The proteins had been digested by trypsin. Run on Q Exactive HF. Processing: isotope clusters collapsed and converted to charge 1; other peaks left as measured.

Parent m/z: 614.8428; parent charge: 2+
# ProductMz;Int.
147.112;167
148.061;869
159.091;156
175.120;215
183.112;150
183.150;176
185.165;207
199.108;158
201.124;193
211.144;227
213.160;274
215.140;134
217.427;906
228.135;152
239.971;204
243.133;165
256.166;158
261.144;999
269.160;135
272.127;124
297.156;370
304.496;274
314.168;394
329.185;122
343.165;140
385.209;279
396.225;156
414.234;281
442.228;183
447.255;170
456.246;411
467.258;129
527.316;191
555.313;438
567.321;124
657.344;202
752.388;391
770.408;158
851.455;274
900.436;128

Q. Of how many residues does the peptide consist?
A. Length: 13 residues.

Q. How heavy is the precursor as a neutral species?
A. Multiplying (m/z − 1.00728) by 2 gives a neutral mass of 1227.671 Da.

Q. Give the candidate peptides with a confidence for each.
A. AALEAVGGTVVLE
Chance of being right: 99%

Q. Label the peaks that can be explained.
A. y1 at 148.061, int(AVG) at 228.135, y2-H2O at 243.133, b3 at 256.166, y2 at 261.144, b4 at 385.209, b5 at 456.246, a6 at 527.316, b6 at 555.313, b9-H2O at 752.388, b9 at 770.408, b10-H2O at 851.455

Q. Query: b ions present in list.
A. b3, b4, b5, b6 and b9.

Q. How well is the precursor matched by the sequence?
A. By calculation the m/z is 614.8428, which means an error of 0.0 ppm.

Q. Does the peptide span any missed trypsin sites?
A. Missed sites: 0.